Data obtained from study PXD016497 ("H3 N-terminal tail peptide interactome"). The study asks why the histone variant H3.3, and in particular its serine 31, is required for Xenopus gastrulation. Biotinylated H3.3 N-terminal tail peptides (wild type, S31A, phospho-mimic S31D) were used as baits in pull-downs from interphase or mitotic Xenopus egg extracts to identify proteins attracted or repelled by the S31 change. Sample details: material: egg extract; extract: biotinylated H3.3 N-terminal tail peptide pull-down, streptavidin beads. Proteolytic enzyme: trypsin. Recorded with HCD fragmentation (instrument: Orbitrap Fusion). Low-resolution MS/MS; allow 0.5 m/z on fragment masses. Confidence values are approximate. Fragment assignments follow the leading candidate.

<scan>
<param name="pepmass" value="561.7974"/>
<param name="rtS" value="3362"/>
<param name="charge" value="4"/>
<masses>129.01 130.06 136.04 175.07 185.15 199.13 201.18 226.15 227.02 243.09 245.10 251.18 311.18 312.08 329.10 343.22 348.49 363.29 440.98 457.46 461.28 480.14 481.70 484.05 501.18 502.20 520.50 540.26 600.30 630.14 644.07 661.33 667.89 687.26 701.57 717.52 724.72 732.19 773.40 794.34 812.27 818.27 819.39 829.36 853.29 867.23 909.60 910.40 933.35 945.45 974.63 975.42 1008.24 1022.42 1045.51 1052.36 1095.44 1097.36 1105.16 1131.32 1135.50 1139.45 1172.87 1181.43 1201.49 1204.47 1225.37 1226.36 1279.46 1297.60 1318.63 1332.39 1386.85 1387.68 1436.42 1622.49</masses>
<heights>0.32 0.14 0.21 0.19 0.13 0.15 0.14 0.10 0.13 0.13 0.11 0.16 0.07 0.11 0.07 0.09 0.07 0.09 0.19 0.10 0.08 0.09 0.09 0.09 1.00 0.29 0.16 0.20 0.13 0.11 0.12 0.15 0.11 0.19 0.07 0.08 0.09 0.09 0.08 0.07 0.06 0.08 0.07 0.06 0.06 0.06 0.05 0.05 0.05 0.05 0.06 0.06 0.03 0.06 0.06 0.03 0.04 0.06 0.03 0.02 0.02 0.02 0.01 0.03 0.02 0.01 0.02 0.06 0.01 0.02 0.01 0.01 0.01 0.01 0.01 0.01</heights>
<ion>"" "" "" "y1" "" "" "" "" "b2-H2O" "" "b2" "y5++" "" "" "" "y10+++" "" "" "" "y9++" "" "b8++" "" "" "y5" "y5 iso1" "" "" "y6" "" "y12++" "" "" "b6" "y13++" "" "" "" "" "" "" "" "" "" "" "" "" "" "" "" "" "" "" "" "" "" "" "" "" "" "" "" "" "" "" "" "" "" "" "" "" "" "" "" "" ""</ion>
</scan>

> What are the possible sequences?
EDLTEVRDM(ox)LLANKVPASAR
Match confidence: 0.99
Also possible: none close